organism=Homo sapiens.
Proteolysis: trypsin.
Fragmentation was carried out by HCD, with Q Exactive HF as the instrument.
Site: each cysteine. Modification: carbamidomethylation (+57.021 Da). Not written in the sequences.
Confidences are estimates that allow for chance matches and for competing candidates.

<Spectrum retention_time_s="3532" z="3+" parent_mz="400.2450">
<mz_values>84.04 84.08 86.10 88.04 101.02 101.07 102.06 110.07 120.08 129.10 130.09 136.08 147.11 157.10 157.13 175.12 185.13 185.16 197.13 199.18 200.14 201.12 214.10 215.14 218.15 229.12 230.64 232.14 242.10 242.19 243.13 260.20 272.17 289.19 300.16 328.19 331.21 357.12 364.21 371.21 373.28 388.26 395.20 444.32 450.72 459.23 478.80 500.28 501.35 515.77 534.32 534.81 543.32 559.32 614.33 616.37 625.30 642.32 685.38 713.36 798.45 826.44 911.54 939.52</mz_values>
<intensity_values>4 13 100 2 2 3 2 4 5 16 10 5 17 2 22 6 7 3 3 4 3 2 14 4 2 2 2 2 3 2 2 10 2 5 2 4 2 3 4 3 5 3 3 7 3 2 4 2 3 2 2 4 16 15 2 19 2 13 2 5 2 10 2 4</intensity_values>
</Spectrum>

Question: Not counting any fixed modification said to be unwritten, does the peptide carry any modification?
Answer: No modification to report.

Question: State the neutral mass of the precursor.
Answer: Take the m/z, subtract 1.00728, multiply what remains by 3, and you get 1197.713 Da.

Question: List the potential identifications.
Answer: IERENLALLK (99%)

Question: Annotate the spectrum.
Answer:
Imm-E-H2O: 84.04
Imm-K-NH3: 84.08
Imm-L/I: 86.10
Imm-E: 102.06
y1-H2O: 129.10
y1-NH3: 130.09
y1: 147.11
internal-LA-CO: 157.13
internal-LA: 185.13
a2: 215.14
y2-H2O: 242.19
b2: 243.13
y2: 260.20
y3: 373.28
y4: 444.32
y8²⁺: 478.80
y9-H2O²⁺: 534.32
y9-NH3²⁺: 534.81
y9²⁺: 543.32
a5: 614.33
b5-NH3: 625.30
b5: 642.32
a7: 798.45
b7: 826.44
b8: 939.52